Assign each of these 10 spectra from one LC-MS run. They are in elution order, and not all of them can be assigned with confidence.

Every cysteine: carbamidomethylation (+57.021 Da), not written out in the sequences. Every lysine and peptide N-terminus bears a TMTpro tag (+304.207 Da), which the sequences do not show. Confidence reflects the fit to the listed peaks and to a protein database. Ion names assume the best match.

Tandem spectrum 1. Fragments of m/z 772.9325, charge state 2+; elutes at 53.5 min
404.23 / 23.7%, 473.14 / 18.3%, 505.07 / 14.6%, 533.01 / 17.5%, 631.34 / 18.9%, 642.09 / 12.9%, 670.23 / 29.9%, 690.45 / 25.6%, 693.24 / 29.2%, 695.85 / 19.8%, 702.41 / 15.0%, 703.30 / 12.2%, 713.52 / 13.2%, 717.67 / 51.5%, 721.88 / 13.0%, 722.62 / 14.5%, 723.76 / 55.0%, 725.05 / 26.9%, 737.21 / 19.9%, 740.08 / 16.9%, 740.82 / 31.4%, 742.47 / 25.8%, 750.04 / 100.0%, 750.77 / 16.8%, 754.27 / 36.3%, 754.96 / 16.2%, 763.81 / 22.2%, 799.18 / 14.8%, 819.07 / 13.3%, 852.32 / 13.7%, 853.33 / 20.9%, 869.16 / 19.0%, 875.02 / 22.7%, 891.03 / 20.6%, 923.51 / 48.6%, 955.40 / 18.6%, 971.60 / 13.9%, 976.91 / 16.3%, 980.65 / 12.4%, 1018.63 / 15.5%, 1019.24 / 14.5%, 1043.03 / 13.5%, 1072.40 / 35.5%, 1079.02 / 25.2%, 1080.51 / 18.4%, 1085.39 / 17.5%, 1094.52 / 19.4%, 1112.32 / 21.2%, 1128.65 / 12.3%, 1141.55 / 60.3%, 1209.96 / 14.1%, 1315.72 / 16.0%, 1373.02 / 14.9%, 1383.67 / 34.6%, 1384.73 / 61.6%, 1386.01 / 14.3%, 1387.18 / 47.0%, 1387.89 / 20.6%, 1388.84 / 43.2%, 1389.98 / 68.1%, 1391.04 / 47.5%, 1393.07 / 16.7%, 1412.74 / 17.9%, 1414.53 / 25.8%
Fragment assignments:
- 693.24: y4
- 955.40: y6 +FS[+27.9949]
- 1141.55: y8 +GE
- 404.23: b1 +V
- 737.21: b4 +GEF
- 852.32: b5 +S[+27.9949]
- 980.65: b7 +GA
- 1094.52: b8 +N
- 763.81: prec-H2O++
Suggested sequence: VGEFS[+27.9949]GANK
Match probability: 0.40
Not ruled out: something else, 0.60
Neutral mass: 1543.850 Da

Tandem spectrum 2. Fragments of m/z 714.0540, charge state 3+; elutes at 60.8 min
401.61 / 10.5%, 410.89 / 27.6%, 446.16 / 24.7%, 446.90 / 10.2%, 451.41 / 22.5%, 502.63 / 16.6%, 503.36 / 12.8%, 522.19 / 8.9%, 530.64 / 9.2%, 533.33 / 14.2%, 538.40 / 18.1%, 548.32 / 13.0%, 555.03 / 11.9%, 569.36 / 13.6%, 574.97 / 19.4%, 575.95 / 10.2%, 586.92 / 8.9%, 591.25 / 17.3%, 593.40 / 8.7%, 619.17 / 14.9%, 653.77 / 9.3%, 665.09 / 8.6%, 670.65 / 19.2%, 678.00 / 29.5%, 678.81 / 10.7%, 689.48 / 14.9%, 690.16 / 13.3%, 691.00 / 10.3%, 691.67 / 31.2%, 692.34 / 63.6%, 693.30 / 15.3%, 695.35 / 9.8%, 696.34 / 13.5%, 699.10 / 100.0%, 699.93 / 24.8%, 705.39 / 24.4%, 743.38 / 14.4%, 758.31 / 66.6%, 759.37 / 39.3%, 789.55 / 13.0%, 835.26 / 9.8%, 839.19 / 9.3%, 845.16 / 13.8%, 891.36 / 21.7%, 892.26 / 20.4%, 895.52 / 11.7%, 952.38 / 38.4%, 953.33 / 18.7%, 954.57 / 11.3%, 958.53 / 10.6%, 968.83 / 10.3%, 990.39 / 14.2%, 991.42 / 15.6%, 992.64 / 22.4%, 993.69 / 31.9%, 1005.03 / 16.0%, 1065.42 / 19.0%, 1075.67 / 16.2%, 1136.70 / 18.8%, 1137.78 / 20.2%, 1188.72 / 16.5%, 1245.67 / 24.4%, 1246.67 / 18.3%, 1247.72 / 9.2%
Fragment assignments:
- 548.32: y6
- 758.31: y8 +PL
- 952.38: y10 +GH
- 1065.42: y11 +L
- 533.33: y11++
- 689.48: y15++
- 891.36: b7
- 1188.72: b10 +IAL
- 1245.67: b11 +G
- 692.34: b12++ +H
- 759.37: y8 M+1
- 953.33: y10 M+1
- 1246.67: b11 M+1
Suggested sequence: TNVSGGAIALGHPLGGS[+27.9949]GSR
Match probability: 0.20
Not ruled out: TNVSGGAIALGHPLGGSGS[+27.9949]R, 0.20; something else, 0.60
Positional isomers that this scan does not fully resolve.
Neutral mass: 2139.140 Da

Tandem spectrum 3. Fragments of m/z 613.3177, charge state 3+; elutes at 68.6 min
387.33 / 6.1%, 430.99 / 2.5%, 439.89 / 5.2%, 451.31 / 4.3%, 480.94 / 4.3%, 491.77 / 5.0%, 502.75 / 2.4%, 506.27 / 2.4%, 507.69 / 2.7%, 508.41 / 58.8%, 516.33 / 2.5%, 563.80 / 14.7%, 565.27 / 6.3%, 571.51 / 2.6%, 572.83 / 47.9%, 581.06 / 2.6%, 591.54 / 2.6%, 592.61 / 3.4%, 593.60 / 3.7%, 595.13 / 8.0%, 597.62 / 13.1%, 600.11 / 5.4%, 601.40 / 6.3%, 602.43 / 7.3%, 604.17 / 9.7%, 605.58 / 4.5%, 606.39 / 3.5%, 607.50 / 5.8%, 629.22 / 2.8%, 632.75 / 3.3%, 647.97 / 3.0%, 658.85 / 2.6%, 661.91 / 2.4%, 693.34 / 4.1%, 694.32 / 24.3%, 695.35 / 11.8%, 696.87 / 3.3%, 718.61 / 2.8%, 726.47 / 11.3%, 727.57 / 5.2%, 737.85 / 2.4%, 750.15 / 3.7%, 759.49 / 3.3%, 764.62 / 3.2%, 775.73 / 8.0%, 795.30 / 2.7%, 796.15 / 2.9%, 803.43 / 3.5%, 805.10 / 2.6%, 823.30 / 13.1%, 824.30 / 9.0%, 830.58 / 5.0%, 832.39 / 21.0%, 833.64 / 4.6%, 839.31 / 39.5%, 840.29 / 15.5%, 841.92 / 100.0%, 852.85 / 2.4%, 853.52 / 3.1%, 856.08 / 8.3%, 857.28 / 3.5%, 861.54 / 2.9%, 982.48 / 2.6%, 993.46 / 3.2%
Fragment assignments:
- 387.33: y3 +VLR
- 516.33: y4 +E
- 993.46: y9
- 572.83: y10++ +E[+21.9819]
- 565.27: b2 +FL
- 694.32: b3 +E
- 982.48: b5 +E[+21.9819]H
- 597.62: b8++ +PGG
- 726.47: b10++ +EE
- 832.39: b12++ +VL
- 839.31: y8-NH3
- 563.80: y10-H2O++
- 823.30: b12-H2O++
- 695.35: b3 M+1
- 840.29: y8-NH3 M+1
Suggested sequence: FLEEHPGGEEVLR and a sodium ion in place of a proton (+21.982 Da), position not fixed by the fragments
Match probability: 0.90
Protein match: Cytochrome b5 (Cyb5a, P56395)
Neutral mass: 1836.931 Da

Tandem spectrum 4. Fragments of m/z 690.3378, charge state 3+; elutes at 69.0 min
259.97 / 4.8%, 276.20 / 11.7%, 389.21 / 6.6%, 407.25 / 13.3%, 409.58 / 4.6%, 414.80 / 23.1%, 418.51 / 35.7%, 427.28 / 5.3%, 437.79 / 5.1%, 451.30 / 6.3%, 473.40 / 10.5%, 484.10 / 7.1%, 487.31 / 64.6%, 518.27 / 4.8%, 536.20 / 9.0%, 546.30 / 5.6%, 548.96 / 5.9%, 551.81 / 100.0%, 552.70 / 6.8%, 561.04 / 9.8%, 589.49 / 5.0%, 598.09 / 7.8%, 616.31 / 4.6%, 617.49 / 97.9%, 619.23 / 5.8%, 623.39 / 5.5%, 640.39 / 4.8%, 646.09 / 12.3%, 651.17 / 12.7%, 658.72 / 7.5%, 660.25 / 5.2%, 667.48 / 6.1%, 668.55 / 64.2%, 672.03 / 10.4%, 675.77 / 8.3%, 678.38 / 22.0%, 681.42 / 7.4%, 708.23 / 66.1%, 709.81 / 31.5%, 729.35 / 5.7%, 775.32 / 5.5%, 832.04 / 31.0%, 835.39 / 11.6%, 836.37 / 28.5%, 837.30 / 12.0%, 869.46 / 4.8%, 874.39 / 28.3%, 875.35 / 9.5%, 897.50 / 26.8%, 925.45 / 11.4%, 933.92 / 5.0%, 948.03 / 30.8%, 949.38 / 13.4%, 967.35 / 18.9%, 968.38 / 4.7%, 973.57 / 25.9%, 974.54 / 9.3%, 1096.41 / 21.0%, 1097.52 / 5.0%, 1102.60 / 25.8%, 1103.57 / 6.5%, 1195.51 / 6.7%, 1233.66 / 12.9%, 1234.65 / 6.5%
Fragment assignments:
- 276.20: y2 +TR
- 407.25: y3 +M
- 536.20: y4 +E
- 651.17: y5 +D
- 708.23: y6 +G
- 836.37: y7 +Q
- 967.35: y8 +M
- 1096.41: y9 +E
- 548.96: y9++
- 1195.51: y10 +V
- 546.30: b2 +IQ
- 775.32: b5 +GGS[+27.9949]
- 874.39: b6 +V
- 973.57: b7 +V
- 487.31: b7++
- 1102.60: b8 +E
- 551.81: b8++
- 1233.66: b9 +M
- 617.49: b9++
- 681.42: b10++ +Q
- 709.81: b11++ +G
- 832.04: b13++ +DE
- 897.50: b14++ +M
- 948.03: b15++ +T
- 389.21: y3-H2O
- 949.38: y8-H2O
- 837.30: y7 M+1
- 875.35: b6 M+1
- 968.38: y8 M+1
- 974.54: b7 M+1
- 1097.52: y9 M+1
- 1103.57: b8 M+1
- 1234.65: b9 M+1
Suggested sequence: IQGGS[+27.9949]VVEMQGDEMTR
Match probability: 0.85
Not ruled out: something else, 0.15
Chemical formula: C78[13C]7H142N22[15N]2O31S2
Theoretical neutral mass: 2067.9890 Da
Protein match: Isocitrate dehydrogenase [NADP] cytoplasmic (Idh1, O88844)
Neutral mass: 2067.992 Da

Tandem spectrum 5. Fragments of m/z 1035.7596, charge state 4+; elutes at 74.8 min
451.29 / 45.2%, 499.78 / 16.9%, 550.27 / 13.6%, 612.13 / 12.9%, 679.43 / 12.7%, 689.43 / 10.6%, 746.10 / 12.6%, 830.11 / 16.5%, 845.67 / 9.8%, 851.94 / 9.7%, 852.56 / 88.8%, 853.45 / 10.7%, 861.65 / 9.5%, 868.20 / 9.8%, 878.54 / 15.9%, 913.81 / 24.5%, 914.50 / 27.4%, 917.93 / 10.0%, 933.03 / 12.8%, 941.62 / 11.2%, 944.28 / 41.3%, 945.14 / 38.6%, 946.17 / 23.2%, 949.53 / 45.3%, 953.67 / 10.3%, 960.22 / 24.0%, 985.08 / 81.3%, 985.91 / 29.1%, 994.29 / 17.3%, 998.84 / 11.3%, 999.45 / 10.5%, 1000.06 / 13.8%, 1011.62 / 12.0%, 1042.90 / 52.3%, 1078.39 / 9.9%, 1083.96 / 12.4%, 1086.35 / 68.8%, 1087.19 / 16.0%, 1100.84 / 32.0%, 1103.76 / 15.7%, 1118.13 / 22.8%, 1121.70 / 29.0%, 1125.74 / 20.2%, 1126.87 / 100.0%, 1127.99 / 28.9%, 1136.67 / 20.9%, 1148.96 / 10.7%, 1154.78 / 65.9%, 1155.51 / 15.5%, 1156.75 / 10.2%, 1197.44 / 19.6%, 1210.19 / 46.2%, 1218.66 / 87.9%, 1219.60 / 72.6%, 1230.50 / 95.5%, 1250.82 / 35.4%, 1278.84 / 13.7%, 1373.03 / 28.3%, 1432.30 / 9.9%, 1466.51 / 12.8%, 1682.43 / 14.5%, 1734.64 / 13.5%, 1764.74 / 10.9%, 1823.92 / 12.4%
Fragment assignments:
- 451.29: y1 +K
- 550.27: y2 +V
- 852.56: y12++
- 1086.35: y17++
- 1121.70: y18++ +A
- 1083.96: y27+++
- 913.81: b14++
- 949.53: b15++ +A
- 985.08: b16++ +A
- 1042.90: b17++ +D
- 1218.66: b21++
- 1373.03: b24++ +PPN
- 1126.87: b19++ or y29+++
Suggested sequence: EEAQAGEQDLNHEAAADPAPSPPNDFQNNVQVK isolated at M+1
Match probability: 0.55
Not ruled out: EEAQAGEQDLNHEAAADPAPSPPNDFQNNVQ[+0.9840]VK, 0.05; EEAQAGEQDLNHEAAADPAPSPPN[+0.9840]DFQNNVQVK, 0.05; EEAQAGEQDLN[+0.9840]HEAAADPAPSPPNDFQNNVQVK, 0.05; something else, 0.30
Neutral mass: 4139.009 Da (M+1 peak)

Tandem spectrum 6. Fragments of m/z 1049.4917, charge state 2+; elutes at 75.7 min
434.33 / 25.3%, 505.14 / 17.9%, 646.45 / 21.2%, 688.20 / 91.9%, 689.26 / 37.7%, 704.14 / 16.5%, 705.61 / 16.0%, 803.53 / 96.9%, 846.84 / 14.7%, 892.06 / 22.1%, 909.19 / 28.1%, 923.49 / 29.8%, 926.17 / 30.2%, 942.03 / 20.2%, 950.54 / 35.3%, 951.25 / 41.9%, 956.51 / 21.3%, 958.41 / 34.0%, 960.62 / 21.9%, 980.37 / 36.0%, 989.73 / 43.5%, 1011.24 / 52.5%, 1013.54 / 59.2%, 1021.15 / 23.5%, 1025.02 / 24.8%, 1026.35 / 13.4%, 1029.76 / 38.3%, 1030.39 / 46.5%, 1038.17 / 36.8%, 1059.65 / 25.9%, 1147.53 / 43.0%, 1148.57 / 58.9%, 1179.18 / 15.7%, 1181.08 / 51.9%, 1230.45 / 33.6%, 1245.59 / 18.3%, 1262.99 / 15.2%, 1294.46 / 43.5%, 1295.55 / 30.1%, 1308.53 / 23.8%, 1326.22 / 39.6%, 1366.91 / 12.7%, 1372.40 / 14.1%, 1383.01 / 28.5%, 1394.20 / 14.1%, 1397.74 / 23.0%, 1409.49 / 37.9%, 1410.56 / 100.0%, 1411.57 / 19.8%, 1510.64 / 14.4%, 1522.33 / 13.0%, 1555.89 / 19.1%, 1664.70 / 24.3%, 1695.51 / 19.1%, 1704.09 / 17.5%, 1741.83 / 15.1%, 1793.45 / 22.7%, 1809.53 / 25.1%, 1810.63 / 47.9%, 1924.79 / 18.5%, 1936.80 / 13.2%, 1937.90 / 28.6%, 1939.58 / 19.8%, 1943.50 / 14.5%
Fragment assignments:
- 688.20: y6
- 803.53: y7 +D
- 1148.57: y10 +MVN[+0.9840]
- 1664.70: y15
- 434.33: b1 +E
- 505.14: b2 +A
- 704.14: b4 +AQ
- 950.54: b6 +MD
- 1410.56: b10
- 1695.51: b13 +GVE
- 1810.63: b14 +D
- 1245.59: y11-H2O
- 689.26: y6 M+1
- 1411.57: b10 M+1
Suggested sequence: EAAQMDMVN[+0.9840]DGVEDLR
Match probability: 0.85
Not ruled out: EAAQ[+0.9840]MDMVNDGVEDLR, 0.10
Positional isomers that this scan does not fully resolve.
Chemical formula: C79[13C]7H141N21[15N]2O33S2
Theoretical neutral mass: 2096.9679 Da
Protein match: Glutathione S-transferase P 1 (Gstp1, P19157)
Neutral mass: 2096.969 Da

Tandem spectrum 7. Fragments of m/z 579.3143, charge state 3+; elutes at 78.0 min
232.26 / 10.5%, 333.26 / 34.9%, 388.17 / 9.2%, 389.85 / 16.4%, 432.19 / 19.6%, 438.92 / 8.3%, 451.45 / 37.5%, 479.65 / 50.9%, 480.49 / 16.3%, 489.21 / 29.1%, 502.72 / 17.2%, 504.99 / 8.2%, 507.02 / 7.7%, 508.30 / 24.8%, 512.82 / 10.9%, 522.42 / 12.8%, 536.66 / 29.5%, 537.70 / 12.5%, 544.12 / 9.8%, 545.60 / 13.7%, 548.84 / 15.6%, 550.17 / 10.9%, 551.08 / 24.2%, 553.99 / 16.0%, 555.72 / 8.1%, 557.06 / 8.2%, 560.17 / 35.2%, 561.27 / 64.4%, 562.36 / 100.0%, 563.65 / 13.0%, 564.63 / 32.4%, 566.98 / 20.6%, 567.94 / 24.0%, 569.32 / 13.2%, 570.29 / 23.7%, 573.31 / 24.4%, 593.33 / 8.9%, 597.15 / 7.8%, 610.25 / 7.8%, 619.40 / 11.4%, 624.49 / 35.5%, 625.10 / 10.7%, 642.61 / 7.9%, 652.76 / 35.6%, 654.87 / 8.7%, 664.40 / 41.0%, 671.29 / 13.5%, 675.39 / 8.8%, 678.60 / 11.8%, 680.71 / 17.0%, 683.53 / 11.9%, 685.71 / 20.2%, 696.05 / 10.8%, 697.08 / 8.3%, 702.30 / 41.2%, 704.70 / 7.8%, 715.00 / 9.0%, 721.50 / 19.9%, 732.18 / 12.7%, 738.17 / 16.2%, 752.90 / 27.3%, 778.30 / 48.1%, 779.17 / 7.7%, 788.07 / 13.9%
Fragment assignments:
- 232.26: y2 +GR
- 333.26: y3 +T
- 432.19: y4 +V
- 489.21: y5 +G
- 560.17: y6 +A
- 675.39: y7 +D
- 732.18: y8 +G
- 479.65: y10++ +PQ[+0.9840]
- 508.30: y11++ +G
- 536.66: y12++ +G
- 593.33: y13++ +I
- 642.61: y14++ +V
- 664.40: b3 +FVI
- 721.50: b4 +G
- 778.30: b5 +G
- 502.72: b7++ +PQ[+0.9840]
- 624.49: b10++ +GDA
- 652.76: b11++ +G
- 702.30: b12++ +V
- 752.90: b13++ +T
- 779.17: b5 M+1
Suggested sequence: FVIGGPQ[+0.9840]GDAGVTGR
Match probability: 0.95
Chemical formula: C70[13C]7H123N19[15N]2O24
Theoretical neutral mass: 1734.9225 Da
Protein match: S-adenosylmethionine synthase isoform type-1 (Mat1a, Q91X83)
Neutral mass: 1734.921 Da

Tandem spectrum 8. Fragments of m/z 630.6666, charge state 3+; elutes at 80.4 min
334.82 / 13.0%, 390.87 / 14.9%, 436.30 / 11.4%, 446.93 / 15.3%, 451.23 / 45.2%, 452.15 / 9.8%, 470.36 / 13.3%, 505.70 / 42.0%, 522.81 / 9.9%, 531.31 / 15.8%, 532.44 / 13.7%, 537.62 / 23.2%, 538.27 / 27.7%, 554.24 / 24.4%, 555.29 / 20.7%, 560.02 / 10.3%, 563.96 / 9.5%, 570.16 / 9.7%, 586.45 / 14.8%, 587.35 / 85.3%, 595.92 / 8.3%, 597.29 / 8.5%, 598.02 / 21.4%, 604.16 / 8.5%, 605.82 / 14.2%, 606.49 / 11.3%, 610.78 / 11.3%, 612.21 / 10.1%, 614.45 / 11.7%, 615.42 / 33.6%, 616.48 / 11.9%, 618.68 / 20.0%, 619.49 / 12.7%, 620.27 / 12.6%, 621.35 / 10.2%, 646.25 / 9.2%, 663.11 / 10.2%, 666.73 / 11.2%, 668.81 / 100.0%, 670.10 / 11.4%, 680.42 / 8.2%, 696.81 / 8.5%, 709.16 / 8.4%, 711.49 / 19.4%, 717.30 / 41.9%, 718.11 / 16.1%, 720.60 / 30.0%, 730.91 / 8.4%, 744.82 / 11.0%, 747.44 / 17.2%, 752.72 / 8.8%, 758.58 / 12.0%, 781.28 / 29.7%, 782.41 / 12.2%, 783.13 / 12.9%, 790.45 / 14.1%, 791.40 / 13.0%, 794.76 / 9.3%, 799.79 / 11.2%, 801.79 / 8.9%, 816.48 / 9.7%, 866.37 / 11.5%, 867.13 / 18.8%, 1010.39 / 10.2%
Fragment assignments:
- 531.31: y4
- 598.02: y10++
- 436.30: b1 +M
- 1010.39: b6
- 505.70: b6++
- 680.42: b9++ +VIH
- 744.82: b10++ +E
- 794.76: b11++ +V
Suggested sequence: MPYT[+27.9949]NAVIHEVQR
Match probability: 0.85
Not ruled out: something else, 0.15
Chemical formula: C77[13C]7H133N21[15N]2O24S
Theoretical neutral mass: 1888.9790 Da
Neutral mass: 1888.978 Da

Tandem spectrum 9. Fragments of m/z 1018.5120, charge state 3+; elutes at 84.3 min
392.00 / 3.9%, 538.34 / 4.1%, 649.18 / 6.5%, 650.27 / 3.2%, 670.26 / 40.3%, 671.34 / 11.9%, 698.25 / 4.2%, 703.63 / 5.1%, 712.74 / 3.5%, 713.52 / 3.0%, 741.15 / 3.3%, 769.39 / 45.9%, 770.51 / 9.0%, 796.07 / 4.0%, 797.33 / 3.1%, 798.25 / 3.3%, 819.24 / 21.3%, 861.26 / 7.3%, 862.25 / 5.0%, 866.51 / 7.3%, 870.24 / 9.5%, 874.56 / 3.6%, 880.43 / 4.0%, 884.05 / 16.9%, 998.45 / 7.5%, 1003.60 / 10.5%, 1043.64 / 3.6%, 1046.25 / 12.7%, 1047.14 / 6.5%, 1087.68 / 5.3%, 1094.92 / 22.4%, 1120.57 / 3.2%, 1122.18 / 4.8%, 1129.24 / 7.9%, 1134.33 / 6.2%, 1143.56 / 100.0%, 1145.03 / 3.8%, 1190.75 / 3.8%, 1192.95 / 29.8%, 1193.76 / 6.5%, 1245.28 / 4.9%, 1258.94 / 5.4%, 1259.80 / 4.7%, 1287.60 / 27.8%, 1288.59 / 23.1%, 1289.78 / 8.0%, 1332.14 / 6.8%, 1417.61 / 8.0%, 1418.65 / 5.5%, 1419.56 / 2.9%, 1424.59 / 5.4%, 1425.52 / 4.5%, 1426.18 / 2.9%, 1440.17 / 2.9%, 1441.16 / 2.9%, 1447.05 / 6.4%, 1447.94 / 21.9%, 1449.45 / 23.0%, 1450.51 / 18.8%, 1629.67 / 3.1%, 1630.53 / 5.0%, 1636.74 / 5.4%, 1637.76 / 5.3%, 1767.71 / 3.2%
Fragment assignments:
- 538.34: y2 +SK
- 880.43: y5 +S[+27.9949]NI
- 1043.64: y6 +Y
- 1287.60: y8 +PF
- 1424.59: y9 +H
- 1636.74: y11 +PD
- 819.24: y11++
- 1046.25: y15++
- 1094.92: y16++ +P
- 1143.56: y17++ +P
- 670.26: b3 +SYD
- 769.39: b4 +V
- 866.51: b5 +P
- 1417.61: b10
- 1629.67: b12 +PD
- 884.05: b13++ +H
- 1087.68: b16++ +PFY
- 1145.03: b17++ +S[+27.9949]
- 1192.95: b18-H2O++ or y18++
- 671.34: b3 M+1
- 1418.65: b10 M+1
- 1425.52: y9 M+1
- 1637.76: y11 M+1
Suggested sequence: SYDVPPPPMEPDHPFYS[+27.9949]NISK
Match probability: 0.85
Not ruled out: something else, 0.15
Chemical formula: C128[13C]14H207N27[15N]4O41S
Theoretical neutral mass: 3052.5138 Da
Protein match: Phosphoglycerate mutase 1 (Pgam1, Q9DBJ1)
Neutral mass: 3052.514 Da

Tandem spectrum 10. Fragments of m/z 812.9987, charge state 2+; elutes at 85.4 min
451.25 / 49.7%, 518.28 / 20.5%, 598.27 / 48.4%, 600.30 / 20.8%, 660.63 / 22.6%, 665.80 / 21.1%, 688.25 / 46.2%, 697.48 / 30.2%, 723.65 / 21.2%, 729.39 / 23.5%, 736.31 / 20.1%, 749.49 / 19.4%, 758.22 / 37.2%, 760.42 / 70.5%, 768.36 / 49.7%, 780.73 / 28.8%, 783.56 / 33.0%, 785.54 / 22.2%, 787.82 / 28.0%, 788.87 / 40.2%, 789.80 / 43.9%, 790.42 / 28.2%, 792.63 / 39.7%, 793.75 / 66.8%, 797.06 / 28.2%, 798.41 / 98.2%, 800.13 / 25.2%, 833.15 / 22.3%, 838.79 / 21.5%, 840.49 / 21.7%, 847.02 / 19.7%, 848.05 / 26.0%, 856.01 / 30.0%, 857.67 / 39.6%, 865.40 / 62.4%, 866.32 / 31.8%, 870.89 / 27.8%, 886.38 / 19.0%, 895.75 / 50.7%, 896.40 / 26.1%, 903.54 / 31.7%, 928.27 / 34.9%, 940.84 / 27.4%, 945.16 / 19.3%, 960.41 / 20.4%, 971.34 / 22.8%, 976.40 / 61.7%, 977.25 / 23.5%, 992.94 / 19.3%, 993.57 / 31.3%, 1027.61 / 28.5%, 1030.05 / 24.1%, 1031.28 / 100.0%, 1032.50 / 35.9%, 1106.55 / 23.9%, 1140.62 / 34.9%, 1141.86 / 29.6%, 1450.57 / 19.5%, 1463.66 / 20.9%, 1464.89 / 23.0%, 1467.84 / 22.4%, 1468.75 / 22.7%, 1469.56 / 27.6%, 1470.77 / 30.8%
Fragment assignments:
- 451.25: y1 +K
- 598.27: y2 +F
- 697.48: y3 +V
- 768.36: y4 +A
- 865.40: y5 +P
- 518.28: b2 +NV
- 760.42: b4 +T[+27.9949]L
- 928.27: b6 +PA
- 1027.61: b7 +V
- 840.49: b5-NH3
- 866.32: y5 M+1
Suggested sequence: NVT[+27.9949]LPAVFK
Match probability: 0.90
Chemical formula: C64[13C]14H127N13[15N]4O19
Theoretical neutral mass: 1623.9845 Da
Protein match: Large ribosomal subunit protein uL4 (Rpl4, Q9D8E6)
Neutral mass: 1623.983 Da

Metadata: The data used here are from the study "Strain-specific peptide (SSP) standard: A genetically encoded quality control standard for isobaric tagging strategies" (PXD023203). Source organism: Mus musculus. Recorded for this sample: material: liver; mixed channels: liver from 8 mouse strains (129S1/SvImJ, A/J, C57BL/6J, CAST/EiJ, NOD/ShiLtJ, NZO/HlLtJ, PWK/PhJ, WSB/EiJ). Protease used: trypsin. Spectra were recorded on Orbitrap Eclipse using CID fragmentation. Low-resolution MS/MS; allow 0.5 m/z on fragment masses.